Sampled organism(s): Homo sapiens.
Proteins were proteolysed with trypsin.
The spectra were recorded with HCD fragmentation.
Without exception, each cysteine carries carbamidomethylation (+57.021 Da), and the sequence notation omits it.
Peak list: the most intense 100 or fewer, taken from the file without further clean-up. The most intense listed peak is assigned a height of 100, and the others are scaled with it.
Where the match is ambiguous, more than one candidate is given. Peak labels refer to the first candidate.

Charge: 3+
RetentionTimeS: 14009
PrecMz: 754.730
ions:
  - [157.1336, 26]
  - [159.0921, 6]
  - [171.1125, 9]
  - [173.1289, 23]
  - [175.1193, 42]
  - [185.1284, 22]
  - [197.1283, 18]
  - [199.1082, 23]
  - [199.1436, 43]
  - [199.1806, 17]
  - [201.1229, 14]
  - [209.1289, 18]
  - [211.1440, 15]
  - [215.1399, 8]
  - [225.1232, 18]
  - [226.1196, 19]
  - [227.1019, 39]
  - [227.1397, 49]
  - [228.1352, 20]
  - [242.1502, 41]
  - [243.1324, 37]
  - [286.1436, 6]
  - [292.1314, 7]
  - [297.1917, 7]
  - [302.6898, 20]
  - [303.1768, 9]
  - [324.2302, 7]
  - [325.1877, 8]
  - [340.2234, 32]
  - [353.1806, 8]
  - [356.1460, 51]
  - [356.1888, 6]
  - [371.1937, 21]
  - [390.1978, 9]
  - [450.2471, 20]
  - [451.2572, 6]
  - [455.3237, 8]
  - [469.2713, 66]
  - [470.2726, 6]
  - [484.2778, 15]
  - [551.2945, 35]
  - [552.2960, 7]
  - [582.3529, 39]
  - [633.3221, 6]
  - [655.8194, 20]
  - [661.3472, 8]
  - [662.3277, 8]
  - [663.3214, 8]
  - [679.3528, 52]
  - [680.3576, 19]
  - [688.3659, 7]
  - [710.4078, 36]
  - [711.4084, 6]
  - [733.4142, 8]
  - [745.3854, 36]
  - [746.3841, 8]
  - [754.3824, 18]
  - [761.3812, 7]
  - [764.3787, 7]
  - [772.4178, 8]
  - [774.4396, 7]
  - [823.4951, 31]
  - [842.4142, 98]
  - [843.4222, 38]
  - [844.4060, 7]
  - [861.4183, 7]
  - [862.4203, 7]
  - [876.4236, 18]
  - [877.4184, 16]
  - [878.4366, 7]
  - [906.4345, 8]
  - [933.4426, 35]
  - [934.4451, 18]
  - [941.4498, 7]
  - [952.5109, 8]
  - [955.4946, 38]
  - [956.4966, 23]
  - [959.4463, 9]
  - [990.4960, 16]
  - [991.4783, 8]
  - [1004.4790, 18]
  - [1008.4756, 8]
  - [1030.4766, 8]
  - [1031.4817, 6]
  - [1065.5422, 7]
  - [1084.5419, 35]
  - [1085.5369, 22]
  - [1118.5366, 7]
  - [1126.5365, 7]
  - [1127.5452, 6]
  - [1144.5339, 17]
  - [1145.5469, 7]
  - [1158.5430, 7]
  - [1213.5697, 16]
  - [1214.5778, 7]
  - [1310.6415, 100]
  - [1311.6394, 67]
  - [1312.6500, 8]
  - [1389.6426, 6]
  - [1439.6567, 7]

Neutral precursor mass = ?
Take the m/z, subtract 1.00728, multiply what remains by 3, and you get 2261.168 Da.

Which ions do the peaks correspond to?
175.1193 is y1; 303.1768 is y2; 450.2471 is y3; 551.2945 is y4; 679.3528 is y5; 842.4142 is y6; 955.4946 is y7; 1084.5419 is y8; 1213.5697 is y9; 1310.6415 is y10; 655.8194 is y10 2+; 227.1397 is b2; 340.2234 is b3; 469.2713 is b4; 582.3529 is b5; 710.4078 is b6; 823.4951 is b7; 661.3472 is y5-H2O; 662.3277 is y5-NH3; 209.1289 is b2-H2O; 451.2572 is b4-H2O; 199.1436 is a2; 199.1082 is internal-EP-CO; 215.1399 is internal-LE-CO; 225.1232 is internal-LE-H2O; 227.1019 is internal-EP; 242.1502 is internal-LQ; 243.1324 is internal-LE; 292.1314 is internal-YQ; 353.1806 is internal-ELQ-H2O; 356.1460 is internal-EPE; 371.1937 is internal-ELQ; 484.2778 is internal-LELQ; 470.2726 is b4 isotope; 552.2960 is y4 isotope; 680.3576 is y5 isotope; 711.4084 is b6 isotope; 843.4222 is y6 isotope; 956.4966 is y7 isotope; 1085.5369 is y8 isotope; 1214.5778 is y9 isotope; 1311.6394 is y10 isotope; 1312.6500 is y10 2nd isotope

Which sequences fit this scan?
(ac)-ALLELQLEPEELYQTFQR (firm)

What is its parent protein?
Elongation factor 2 (EEF2, P13639), residues 163 to 180.